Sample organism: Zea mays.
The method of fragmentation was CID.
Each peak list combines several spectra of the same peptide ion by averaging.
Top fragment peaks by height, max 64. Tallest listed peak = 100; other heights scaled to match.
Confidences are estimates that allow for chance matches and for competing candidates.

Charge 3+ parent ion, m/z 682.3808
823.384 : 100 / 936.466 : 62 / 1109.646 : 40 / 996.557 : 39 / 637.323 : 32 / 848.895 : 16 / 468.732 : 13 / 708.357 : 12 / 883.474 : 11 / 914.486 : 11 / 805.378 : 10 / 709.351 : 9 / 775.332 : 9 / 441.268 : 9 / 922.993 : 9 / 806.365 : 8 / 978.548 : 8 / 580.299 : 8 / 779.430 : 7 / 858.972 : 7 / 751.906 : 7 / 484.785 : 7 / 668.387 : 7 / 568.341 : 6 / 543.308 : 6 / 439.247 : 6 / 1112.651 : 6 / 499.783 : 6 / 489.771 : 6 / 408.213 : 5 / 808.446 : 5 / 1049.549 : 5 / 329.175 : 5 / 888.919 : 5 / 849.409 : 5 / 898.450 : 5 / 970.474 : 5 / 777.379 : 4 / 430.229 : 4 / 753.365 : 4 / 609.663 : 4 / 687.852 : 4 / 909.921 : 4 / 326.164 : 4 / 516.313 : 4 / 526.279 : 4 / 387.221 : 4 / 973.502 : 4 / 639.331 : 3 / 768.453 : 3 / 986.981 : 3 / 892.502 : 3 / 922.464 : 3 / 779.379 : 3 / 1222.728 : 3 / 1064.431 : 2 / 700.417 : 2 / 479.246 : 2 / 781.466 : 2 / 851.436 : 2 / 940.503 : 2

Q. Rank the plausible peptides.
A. SIQTLKPDLIIN[Deamidated]AGTAGGFK (prob. 0.99)

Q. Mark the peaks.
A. 326.164 = internal PDL, 329.175 = b3, 408.213 = y4, 430.229 = b4, 439.247 = internal PDLI, 468.732 = y10(2+), 479.246 = y5, 489.771 = b9-H2O(2+), 526.279 = b5-NH3, 543.308 = b5, 580.299 = y6, 637.323 = y7, 639.331 = y13(2+), 687.852 = y14(2+), 708.357 = y8, 709.351 = y8 iso1, 751.906 = y15(2+), 768.453 = b7, 805.378 = y9-H2O, 806.365 = y9-NH3, 808.446 = y16(2+), 823.384 = y9, 858.972 = y17(2+), 883.474 = b8, 914.486 = y18-NH3(2+), 922.993 = y18(2+), 936.466 = y10, 978.548 = b9-H2O, 996.557 = b9, 1049.549 = y11, 1109.646 = b10, 1222.728 = b11

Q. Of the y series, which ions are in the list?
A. y4, y5, y6, y7, y8, y9, y10, y11, y13, y14, y15, y16, y17 and y18.